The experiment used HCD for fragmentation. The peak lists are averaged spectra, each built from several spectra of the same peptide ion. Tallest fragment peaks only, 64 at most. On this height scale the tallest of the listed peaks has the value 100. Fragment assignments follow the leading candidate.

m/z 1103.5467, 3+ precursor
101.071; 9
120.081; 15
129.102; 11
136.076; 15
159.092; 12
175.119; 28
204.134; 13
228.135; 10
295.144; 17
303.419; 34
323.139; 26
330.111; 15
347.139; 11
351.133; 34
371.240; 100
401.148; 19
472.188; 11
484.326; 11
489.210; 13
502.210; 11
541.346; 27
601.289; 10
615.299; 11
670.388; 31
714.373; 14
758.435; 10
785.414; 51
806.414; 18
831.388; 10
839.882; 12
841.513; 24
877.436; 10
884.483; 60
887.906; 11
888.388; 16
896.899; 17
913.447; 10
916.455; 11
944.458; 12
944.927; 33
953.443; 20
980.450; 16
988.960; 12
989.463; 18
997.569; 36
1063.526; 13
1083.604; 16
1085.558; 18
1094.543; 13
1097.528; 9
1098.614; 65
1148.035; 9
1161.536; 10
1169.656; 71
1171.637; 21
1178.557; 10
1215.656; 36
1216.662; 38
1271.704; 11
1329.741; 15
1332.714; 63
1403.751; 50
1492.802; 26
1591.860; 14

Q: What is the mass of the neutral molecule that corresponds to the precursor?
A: The expression (m/z − 1.00728) × 3 evaluates to 3307.618 Da.

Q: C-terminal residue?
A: Arginine, written R.

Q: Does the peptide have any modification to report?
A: Yes, the peptide has oxidation on M3.

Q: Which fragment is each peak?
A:
101.071: a1
120.081: imm. F
136.076: imm. Y
159.092: imm. W
175.119: y1
228.135: internal NL
330.111: b3-NH3
347.139: b3
371.240: y3
401.148: b4-NH3
472.188: b5-NH3
484.326: y4
489.210: b5
541.346: y5
670.388: y6
785.414: y7
839.882: b16++
884.483: y8
887.906: b17-H2O++
888.388: b17-NH3++
896.899: b17++
916.455: b9
944.927: b18-NH3++
953.443: b18++
980.450: b19-NH3++
988.960: b19++
989.463: b19++ iso1
997.569: y9
1063.526: b10
1098.614: y10
1148.035: b22-NH3++
1161.536: b11-NH3
1169.656: y11
1178.557: b11
1332.714: y12
1403.751: y13

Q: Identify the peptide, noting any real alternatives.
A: QAM[Oxidation]AAGEKLFDWGGAENLAYATLVDEGIPVR
Assignment confidence: 0.99

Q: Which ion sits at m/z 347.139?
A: m/z 347.139 is labelled b3, which refers to the first 3 residues (QAM), charge 1+.

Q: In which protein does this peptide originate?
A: 2-oxoglutarate dehydrogenase E1 component (sucA, P0AFG3), residues 582 to 612.

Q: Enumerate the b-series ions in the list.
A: b3, b5, b9, b10, b11, b16, b17, b18 and b19.